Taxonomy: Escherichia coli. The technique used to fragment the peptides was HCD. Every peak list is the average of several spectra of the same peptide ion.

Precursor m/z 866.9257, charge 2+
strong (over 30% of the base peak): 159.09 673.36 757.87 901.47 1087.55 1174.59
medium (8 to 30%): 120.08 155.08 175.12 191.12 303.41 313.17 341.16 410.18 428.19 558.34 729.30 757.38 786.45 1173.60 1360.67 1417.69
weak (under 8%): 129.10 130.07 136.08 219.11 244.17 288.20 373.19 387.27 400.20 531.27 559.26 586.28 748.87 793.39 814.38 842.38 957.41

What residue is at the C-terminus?
That is arginine (R).

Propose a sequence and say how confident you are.
FAPGWSWDIN[Deamidated]GNVIR
How sure: near certain, 98%

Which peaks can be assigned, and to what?
120.08 [immonium F] | 155.08 [int. PG] | 159.09 [immonium W] | 175.12 [y1] | 191.12 [a2] | 219.11 [b2] | 288.20 [y2] | 341.16 [int. PGW] | 373.19 [b4] | 387.27 [y3] | 428.19 [int. PGWS] | 558.34 [y5] | 673.36 [y6] | 729.30 [int. PGWSWD] | 748.87 [y13-H2O²⁺] | 757.87 [y13²⁺] | 786.45 [y7] | 793.39 [y14²⁺] | 901.47 [y8] | 1087.55 [y9] | 1174.59 [y10] | 1360.67 [y11] | 1417.69 [y12]